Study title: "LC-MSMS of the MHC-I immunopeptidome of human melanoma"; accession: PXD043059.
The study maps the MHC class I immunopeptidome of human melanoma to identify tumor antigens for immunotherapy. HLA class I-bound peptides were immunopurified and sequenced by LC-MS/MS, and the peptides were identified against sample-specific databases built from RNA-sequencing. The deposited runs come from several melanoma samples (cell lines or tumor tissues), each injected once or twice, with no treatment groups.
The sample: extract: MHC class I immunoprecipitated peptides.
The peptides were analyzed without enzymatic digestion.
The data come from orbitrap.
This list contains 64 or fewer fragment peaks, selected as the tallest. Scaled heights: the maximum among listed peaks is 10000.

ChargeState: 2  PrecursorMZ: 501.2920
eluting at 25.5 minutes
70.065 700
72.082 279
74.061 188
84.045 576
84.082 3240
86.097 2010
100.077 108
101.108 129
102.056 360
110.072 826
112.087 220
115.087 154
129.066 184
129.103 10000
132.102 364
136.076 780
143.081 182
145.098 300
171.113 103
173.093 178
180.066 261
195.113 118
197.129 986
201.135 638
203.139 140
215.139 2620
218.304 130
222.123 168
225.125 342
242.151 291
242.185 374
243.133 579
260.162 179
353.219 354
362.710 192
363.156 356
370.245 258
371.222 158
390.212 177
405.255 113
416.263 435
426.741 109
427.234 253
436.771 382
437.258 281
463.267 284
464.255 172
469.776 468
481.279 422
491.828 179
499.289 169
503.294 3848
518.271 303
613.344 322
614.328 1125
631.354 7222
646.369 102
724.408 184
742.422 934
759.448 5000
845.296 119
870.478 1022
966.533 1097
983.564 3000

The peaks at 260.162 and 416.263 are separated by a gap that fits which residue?
gap=156.101; residue=arginine (R); residue mass=156.101

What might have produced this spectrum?
ELKQSRQL
Estimated confidence: 99%

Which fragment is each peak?
84.045,imm(E-H2O)
84.082,imm(K-NH3)
86.097,imm(L/I)
101.108,imm(K)
102.056,a1
112.087,imm(R-NH3)
132.102,y1
215.139,a2
225.125,b2-H2O
242.151,y2-H2O
242.185,internal LK
243.133,b2
260.162,y2
353.219,b3-H2O
362.710,b6-H2O^2
370.245,internal LKQ
416.263,y3
426.741,b7-H2O^2
427.234,b7-NH3^2
436.771,y7^2
481.279,b4-H2O
499.289,b4
503.294,y4
613.344,y5-H2O
614.328,y5-NH3
631.354,y5
724.408,b6-H2O
742.422,b6
759.448,y6
870.478,b7

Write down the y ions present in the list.
y1, y2, y3, y4, y5, y6 and y7.

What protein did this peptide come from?
Pumilio homolog 3 (PUM3, Q15397), residues 119 to 126.